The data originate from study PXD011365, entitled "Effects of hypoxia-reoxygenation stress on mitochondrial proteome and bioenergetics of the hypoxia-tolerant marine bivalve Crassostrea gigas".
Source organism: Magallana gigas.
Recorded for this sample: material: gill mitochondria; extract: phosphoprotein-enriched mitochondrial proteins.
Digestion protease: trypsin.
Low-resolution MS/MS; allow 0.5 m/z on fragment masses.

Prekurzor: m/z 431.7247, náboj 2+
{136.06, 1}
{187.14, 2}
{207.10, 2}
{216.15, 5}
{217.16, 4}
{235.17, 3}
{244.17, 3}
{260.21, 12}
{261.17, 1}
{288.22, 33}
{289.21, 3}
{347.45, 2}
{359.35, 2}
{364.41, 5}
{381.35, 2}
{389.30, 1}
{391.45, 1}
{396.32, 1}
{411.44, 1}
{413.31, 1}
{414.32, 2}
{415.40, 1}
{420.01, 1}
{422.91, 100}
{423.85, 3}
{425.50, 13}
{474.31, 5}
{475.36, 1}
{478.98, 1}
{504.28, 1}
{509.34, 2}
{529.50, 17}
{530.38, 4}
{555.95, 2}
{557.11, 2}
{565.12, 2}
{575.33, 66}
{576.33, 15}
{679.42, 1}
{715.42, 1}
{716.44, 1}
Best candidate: TWTDAIR (confident, 98%)
Calculated monoisotopic mass: 861.4345 Da | Precursor mass error: +0.4 ppm | Intensity explained: 70% | Neutral mass: 861.435 Da | Order not fixed by the main ion series: T1-W2, D4-R7
Labelled peaks: 474.31 = y4 | 575.33 = y5 | 260.21 = a2 | 288.22 = y2 or b2 | 422.91 = prec-H2O++ | 475.36 = y4 isotope | 576.33 = y5 isotope